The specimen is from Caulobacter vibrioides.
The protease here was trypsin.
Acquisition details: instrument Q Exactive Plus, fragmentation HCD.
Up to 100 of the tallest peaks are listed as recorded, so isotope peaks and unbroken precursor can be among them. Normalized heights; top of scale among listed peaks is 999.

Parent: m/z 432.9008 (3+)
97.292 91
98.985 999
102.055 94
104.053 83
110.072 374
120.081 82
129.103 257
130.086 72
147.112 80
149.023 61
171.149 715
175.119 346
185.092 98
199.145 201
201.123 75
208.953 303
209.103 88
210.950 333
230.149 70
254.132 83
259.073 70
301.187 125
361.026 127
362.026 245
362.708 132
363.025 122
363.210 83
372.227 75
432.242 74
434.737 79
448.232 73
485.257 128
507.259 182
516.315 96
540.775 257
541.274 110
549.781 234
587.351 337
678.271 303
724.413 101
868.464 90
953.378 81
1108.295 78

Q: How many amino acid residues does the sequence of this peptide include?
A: Peptide length = 12 residues.

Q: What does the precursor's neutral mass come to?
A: The calculation (m/z − 1.00728) × 3 returns 1295.681 Da.

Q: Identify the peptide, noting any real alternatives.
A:
1. VVETGSHAELVR | 99%

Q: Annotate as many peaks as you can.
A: 175.119 [y1 +R] | 516.315 [y4 +ELV] | 587.351 [y5 +A] | 724.413 [y6 +H] | 362.708 [y6++] | 868.464 [y8 +GS] | 434.737 [y8++] | 485.257 [y9++ +T] | 549.781 [y10++ +E] | 199.145 [b2 +VV] | 540.775 [y10-H2O++] | 171.149 [a2] | 209.103 [HA internal] | 102.055 [imm E] | 110.072 [imm H] | 363.210 [y6++ M+1] | 541.274 [y10-H2O++ M+1]